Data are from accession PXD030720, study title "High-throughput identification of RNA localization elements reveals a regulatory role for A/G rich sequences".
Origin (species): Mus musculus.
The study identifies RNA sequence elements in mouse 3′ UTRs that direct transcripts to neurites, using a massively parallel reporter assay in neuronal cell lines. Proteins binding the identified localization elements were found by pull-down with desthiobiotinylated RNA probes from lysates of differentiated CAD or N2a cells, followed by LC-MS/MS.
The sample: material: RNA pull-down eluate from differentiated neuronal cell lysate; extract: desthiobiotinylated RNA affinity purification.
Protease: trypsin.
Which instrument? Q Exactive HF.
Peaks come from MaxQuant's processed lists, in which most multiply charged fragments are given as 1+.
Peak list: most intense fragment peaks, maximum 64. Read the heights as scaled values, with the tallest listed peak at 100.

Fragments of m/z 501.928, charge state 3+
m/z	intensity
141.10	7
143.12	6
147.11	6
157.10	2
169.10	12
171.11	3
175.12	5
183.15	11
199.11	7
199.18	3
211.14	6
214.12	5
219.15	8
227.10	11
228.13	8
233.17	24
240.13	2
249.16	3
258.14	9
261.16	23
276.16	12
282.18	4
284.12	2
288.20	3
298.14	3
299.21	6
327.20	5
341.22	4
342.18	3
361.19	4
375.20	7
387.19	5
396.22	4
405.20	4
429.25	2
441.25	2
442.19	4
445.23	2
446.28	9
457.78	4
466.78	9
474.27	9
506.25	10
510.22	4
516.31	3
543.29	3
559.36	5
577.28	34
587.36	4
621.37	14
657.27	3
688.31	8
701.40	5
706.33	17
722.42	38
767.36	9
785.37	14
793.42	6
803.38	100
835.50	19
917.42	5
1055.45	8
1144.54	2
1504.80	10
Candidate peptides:
- IFVGGLNPEATEEK (confidence 0.99)
PTMs: none; Molecular formula: C67H106N16O23; Monoisotopic mass: 1502.7617 Da; Cleavages seen: 11 of 13; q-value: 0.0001; Protein match: Heterogeneous nuclear ribonucleoprotein A/B (Hnrnpab, Q99020); Organism: Mus musculus; Precursor neutral mass: 1502.762 Da
Fragment ions: 143.12 [int. GL-CO]; 147.11 [y1]; 157.10 [int. VG]; 171.11 [int. GL]; 199.11 [int. PE-CO]; 214.12 [int. VGG]; 227.10 [int. PE]; 228.13 [int. LN]; 233.17 [a2]; 258.14 [y2-H2O]; 261.16 [b2]; 276.16 [y2]; 298.14 [int. PEA]; 327.20 [int. VGGL]; 342.18 [int. GGLN]; 361.19 [int. FVGG]; 387.19 [y3-H2O]; 405.20 [y3]; 446.28 [a5]; 474.27 [b5]; 506.25 [y4]; 559.36 [a6]; 577.28 [y5]; 587.36 [b6]; 657.27 [int. PEATEE]; 688.31 [y6-H2O]; 701.40 [b7]; 706.33 [y6]; 785.37 [y7-H2O]; 803.38 [y7]; 917.42 [y8]; 1144.54 [y11]